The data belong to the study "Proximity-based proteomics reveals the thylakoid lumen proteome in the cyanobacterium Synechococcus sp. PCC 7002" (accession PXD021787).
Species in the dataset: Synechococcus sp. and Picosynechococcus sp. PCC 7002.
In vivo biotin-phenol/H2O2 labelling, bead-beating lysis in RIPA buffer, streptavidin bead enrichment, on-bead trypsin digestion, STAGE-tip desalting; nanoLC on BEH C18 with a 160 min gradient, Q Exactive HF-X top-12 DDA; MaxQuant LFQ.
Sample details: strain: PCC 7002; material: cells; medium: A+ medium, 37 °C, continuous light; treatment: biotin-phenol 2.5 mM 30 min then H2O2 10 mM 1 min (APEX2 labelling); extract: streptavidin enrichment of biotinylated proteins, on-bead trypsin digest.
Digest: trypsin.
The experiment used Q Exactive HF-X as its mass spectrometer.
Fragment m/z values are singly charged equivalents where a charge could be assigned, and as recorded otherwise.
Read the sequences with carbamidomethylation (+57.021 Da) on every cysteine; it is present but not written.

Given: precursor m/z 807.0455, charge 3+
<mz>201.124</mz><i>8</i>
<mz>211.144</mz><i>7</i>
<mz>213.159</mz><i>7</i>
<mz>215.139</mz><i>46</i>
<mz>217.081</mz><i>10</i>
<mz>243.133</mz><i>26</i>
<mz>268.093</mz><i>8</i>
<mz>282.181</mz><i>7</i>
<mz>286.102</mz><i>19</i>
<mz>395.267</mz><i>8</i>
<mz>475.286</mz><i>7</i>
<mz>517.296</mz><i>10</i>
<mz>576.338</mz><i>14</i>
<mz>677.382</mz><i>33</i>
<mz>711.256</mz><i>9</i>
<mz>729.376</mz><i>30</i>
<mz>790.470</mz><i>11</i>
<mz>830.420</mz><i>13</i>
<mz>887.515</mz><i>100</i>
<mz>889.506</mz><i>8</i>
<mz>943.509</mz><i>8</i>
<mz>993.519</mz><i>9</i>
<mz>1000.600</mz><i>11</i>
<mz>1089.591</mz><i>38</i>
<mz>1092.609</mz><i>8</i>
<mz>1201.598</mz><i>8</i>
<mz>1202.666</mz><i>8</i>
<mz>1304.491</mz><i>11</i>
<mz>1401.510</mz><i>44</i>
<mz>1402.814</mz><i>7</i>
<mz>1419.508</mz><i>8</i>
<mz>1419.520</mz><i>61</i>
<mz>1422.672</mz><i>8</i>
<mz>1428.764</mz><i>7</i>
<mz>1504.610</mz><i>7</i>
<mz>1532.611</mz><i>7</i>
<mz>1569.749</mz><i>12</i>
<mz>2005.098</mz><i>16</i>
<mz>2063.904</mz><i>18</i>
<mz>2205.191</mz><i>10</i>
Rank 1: no peptide assigned